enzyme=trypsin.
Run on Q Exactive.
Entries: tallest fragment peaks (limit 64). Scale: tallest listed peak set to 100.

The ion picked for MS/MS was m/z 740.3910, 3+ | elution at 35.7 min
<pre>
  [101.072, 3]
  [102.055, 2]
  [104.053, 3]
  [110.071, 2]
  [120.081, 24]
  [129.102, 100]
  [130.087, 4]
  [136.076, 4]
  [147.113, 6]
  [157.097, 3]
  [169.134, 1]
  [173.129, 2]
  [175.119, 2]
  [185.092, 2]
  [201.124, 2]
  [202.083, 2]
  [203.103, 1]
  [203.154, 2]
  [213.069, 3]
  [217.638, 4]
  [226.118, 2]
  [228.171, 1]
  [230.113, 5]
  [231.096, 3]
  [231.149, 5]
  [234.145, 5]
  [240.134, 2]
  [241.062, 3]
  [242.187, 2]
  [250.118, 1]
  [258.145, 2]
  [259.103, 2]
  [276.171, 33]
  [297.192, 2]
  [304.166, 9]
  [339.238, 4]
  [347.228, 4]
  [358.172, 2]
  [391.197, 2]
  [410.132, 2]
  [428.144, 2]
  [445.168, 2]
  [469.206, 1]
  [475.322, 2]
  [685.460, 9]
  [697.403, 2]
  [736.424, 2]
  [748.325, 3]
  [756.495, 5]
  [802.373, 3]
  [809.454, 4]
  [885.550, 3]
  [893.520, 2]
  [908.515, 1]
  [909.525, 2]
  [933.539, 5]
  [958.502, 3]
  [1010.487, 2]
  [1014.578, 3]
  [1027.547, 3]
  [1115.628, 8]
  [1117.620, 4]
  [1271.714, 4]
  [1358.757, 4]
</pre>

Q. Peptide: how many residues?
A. Residue count: 21.

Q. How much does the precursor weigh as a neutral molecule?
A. The m/z less the proton mass (1.00728), all multiplied by 3, is 2218.151 Da.

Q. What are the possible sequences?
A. (cam)-VFSNGADLSGVTEEAPLKLSK
Conf.: 0.85
Not ruled out: none

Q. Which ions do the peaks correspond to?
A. 147.113: y1, 234.145: y2, 347.228: y3, 475.322: y4, 685.460: y6, 756.495: y7, 1014.578: y9, 1115.628: y10, 1271.714: y12, 1358.757: y13, 736.424: y14^2, 958.502: y19^2, 157.097: b1, 304.166: b2, 391.197: b3, 748.325: b7, 130.087: y1-NH3, 129.102: a1, 276.171: a2, 173.129: internal LS-CO, 201.124: internal LS, 202.083: internal SN, 203.103: internal TE-CO, 231.096: internal TE, 240.134: internal LSG-H2O, 242.187: internal LK, 258.145: internal LSG, 259.103: internal SNG, 339.238: internal PLK, 102.055: imm(E), 120.081: imm(F)

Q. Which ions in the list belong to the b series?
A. b1, b2, b3 and b7.

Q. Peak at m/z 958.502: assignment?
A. The peak at m/z 958.502 comes from y19^2, that is, the last 19 residues (SNGADLSGVTEEAPLKLSK), charge 2+.

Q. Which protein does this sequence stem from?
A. Alpha-1-antitrypsin (SERPINA1, P01009), residues 335 to 355.